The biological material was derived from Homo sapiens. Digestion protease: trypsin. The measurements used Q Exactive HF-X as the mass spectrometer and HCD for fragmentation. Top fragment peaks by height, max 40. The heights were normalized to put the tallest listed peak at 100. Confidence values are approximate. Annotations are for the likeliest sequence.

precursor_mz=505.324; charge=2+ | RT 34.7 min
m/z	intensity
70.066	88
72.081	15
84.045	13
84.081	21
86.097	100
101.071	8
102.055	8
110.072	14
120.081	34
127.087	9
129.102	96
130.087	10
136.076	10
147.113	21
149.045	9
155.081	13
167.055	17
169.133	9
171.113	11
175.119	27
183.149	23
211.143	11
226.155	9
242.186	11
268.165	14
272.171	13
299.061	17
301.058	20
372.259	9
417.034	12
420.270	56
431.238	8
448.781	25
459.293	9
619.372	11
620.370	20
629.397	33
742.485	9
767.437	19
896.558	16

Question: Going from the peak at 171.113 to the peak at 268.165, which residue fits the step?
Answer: Gap 97.052: proline (P), residue mass 97.053.

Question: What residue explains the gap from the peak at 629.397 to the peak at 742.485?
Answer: The observed gap, 113.088, agrees with the residue mass of leucine or isoleucine (L/I), 113.084.

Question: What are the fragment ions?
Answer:
147.11 y1
372.26 y3
459.29 y4
629.40 y6
742.49 y7
420.27 y8 2+
896.56 y9
448.78 y9 2+
171.11 b2
268.17 b3
129.10 y1-H2O
130.09 y1-NH3
620.37 b7-H2O
127.09 internal GP-CO
155.08 internal GP
183.15 internal PL-CO
211.14 internal PL
226.16 internal PK
70.07 imm(P)
84.08 imm(K-NH3)
86.10 imm(L/I)

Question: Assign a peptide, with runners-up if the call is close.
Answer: {"IGPLGLSPKK": "99%"}

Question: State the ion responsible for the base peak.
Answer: The peak at m/z 86.097 is assigned to imm(L/I), which represents the immonium ion of leucine or isoleucine.

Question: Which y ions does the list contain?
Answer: y1, y3, y4, y6, y7, y8 and y9.

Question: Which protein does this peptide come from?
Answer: Large ribosomal subunit protein uL11 (RPL12, P30050), residues 32 to 41.